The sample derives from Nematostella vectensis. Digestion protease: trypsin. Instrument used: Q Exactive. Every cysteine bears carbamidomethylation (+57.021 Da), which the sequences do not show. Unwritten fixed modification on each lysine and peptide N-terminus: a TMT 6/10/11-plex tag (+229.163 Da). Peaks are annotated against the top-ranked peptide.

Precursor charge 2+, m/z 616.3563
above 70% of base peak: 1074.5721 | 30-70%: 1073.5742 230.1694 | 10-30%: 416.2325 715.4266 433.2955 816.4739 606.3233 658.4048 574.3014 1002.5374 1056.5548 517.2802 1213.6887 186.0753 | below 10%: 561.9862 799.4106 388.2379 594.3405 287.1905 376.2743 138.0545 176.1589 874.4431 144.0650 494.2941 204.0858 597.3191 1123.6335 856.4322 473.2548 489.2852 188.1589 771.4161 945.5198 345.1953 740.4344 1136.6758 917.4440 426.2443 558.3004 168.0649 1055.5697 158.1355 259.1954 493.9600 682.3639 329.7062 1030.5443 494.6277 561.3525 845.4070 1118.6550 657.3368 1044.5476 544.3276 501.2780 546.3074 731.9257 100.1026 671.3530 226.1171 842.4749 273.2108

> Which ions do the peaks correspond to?
376.27 y1 +K; 433.30 y2 +G; 561.35 y3 +Q; 658.40 y4 +P; 329.71 y4 2+; 715.43 y5 +G; 816.47 y6 +T; 945.52 y7 +E; 287.19 b1 +G; 416.23 b2 +E; 517.28 b3 +T; 574.30 b4 +G; 671.35 b5 +P; 799.41 b6 +Q; 856.43 b7 +G; 544.33 y3-NH3; 259.20 a1; 388.24 a2; 489.29 a3; 546.31 a4; 771.42 a6; 230.17 cleaved tag

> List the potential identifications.
GETGPQGK, 99%

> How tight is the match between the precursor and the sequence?
Calculated m/z: 616.3560; error: +0.5 ppm.